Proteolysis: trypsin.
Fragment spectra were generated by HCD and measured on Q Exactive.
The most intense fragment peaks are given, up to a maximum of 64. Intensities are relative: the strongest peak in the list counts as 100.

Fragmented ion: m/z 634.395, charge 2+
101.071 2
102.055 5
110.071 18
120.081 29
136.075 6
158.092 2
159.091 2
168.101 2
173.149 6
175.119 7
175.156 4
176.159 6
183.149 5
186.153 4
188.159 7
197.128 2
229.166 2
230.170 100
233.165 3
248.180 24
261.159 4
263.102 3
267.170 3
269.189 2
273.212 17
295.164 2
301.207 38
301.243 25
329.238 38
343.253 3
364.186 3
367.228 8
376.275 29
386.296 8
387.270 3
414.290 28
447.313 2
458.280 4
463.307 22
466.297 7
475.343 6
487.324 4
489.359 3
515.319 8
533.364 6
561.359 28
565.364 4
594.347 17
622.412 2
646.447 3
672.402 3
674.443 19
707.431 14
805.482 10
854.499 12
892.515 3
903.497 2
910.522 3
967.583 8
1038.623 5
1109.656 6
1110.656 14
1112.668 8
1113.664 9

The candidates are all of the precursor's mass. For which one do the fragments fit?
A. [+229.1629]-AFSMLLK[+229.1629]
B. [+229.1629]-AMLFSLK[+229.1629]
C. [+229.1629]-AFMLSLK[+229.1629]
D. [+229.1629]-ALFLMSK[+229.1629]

Final answer: D, [+229.1629]-ALFLMSK[+229.1629].

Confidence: almost certain
Assignments:
120.08	F immonium
230.17	whole tag
233.17	int(LF-CO)
261.16	int(LF)
273.21	a1
301.21	b1
376.28	y1
386.30	a2
414.29	b2
463.31	y2
533.36	a3
561.36	b3
594.35	y3
646.45	a4
674.44	b4
707.43	y4
805.48	b5
854.50	y5
892.52	b6
967.58	y6